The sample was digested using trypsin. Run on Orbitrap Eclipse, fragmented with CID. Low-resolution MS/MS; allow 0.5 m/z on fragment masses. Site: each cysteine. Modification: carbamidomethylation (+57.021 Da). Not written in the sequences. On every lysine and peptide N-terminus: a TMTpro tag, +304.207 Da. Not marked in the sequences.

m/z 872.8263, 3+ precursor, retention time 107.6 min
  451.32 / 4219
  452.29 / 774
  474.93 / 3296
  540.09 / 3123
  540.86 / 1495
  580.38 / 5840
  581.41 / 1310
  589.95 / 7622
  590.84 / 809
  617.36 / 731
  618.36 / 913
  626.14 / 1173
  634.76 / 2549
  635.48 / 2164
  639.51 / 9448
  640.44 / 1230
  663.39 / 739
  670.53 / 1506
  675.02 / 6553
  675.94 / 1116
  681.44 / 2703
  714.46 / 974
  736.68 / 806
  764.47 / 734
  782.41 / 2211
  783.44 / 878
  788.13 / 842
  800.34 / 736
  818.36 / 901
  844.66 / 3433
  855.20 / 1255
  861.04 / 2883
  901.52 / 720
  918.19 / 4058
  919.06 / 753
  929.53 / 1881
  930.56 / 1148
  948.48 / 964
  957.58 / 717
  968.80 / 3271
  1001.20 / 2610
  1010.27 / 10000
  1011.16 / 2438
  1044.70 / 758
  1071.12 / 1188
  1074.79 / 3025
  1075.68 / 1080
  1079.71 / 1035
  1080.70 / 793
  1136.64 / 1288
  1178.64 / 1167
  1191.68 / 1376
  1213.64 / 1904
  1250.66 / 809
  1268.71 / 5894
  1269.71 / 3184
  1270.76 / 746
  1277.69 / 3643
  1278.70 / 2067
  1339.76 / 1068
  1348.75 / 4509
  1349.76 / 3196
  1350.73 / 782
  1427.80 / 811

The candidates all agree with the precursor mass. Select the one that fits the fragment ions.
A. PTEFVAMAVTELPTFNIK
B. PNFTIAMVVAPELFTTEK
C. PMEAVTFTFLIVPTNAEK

Which one? B, PNFTIAMVVAPELFTTEK. Totals of matched b and y ions: 5 for A, 16 for B and 3 for C.

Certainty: very strong, 99%
Fragment matches:
- y1, 451.32
- y2, 580.38
- y3, 681.44
- y4, 782.41
- y5, 929.53
- y8, 1268.71
- y9, 1339.76
- y9++, 670.53
- b6, 948.48
- b6++, 474.93
- b7, 1079.71
- b8, 1178.64
- b8++, 589.95
- b9, 1277.69
- b9++, 639.51
- b10, 1348.75
- b10++, 675.02
- b12++, 788.13
- b13++, 844.66
- b14++, 918.19
- b15++, 968.80
- y8-H2O, 1250.66
- b11-H2O, 1427.80
- b11-H2O++, 714.46
- b16-H2O++, 1010.27
- b17-H2O++, 1074.79
- y1 isotope, 452.29
- y2 isotope, 581.41
- y4 isotope, 783.44
- b7 isotope, 1080.70
- y8 isotope, 1269.71
- b9 isotope, 1278.70
- b10 isotope, 1349.76